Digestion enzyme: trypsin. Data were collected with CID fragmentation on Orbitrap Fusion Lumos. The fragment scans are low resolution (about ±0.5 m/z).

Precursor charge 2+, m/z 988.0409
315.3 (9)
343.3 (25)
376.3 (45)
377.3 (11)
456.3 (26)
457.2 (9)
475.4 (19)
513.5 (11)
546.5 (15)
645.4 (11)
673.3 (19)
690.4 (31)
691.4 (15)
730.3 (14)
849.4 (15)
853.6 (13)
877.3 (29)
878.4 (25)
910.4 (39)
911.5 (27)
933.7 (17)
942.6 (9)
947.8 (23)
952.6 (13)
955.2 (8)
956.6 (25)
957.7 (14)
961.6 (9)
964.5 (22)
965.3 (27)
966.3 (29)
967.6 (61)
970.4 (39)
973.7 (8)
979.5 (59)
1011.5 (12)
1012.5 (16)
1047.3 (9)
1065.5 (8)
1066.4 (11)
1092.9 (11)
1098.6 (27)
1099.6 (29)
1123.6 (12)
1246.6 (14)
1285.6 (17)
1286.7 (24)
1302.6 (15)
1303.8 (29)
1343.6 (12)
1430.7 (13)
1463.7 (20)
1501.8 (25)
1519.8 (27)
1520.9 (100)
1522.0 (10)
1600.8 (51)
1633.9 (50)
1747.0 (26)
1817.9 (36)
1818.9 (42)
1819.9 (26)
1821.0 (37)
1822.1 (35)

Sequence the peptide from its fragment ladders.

The precursor ion at m/z 988.0409 carries charge 2+, so its neutral mass is 1974.067 Da.

y ladder as read from the C-terminus, with water plus a proton (19.018) as the base:
y1 376.3: +357.3 = K(+229.16)
y2 475.4: +99.1 = V
y3 546.5: +71.1 = A
y5 690.4: +143.9 = possibly G + S
y6 853.6: +163.2 = Y
y7 910.4: +56.8 = G
y8 1011.5: +101.1 = T
y9 1098.6: +87.1 = S
y11 1302.6: +204.0 = possibly F + G, or G + M(+15.99)
y13 1519.8: +217.2 = possibly C(+57.02) + G
Step from the last y ion to MH+: 455.3 = possibly E + P, or L/I + L/I, after taking off the terminal +229.16

The b ladder begins at 1.007 (a proton) and is read from the N-terminus:
b1 343.3: +342.3 = L/I with the terminal +229.16
b2 456.3: +113.0 = L/I
b3 513.5: +57.2 = G
b4 673.3: +159.8 = C(+57.02)
b5 730.3: +57.0 = G
b7 964.5: +234.2 = possibly A + Y, or F + S, or H + P, or M(+15.99) + S
b8 1065.5: +101.0 = T
b10 1285.6: +220.1 = possibly G + Y

Between the cleavages of b 730.3 and y 1098.6, by the precursor mass: 147.2 = F

Partial sequence: [TMT6plex]-LLGC[Carbamidomethyl]GFSTGY<143.9>AVK[TMT6plex]. Leu and Ile weigh the same, so both are written L.

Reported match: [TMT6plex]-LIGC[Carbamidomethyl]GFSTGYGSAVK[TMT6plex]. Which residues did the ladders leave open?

GS accounts for the 143.9 gap (calc. 144.053).
The peptide's calculated mass is 1974.065 Da.

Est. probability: 0.99
Peaks accounted for: a1 315.3, b1 343.3, y1 376.3, y1 M+1 377.3, b2 456.3, b2 M+1 457.2, y2 475.4, b3 513.5, y3 546.5, a4 645.4, b4 673.3, y5 690.4, y5 M+1 691.4, b5 730.3, a6 849.4, y6 853.6, y7 910.4, y7 M+1 911.5, b7 964.5, y8 1011.5, b8 1065.5, y9 1098.6, b10 1285.6, y11 1302.6, y13 1519.8